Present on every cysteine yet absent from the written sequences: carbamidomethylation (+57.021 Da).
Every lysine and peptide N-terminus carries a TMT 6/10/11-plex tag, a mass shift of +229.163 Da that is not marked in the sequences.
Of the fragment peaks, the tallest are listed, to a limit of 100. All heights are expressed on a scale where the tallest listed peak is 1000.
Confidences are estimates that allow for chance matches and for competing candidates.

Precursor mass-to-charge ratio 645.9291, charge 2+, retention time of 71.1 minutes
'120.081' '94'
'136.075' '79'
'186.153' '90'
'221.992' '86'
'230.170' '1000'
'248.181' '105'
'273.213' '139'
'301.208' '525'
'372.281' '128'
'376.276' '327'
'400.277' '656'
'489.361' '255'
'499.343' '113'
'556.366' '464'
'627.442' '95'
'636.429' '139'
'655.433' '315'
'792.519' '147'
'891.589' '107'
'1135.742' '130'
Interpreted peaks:
* 120.081 = Imm-F
* 230.170 = cleaved tag
* 273.213 = a1
* 301.208 = b1
* 372.281 = a2
* 376.276 = y1
* 400.277 = b2
* 489.361 = y2
* 499.343 = b3
* 556.366 = b4
* 627.442 = a5
* 636.429 = y3
* 655.433 = b5
* 792.519 = y5
* 891.589 = y6
Ranked matches: {"AVVGVFLK": "99%"}
Chemical formula: C57[13C]8H109N11[15N]2O13
Precursor mass error: -3.1 ppm
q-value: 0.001
Termini: one end was not made by the enzyme

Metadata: The sample was sourced from Danio rerio. Enzyme used for proteolysis: trypsin. Spectrometer: Q Exactive.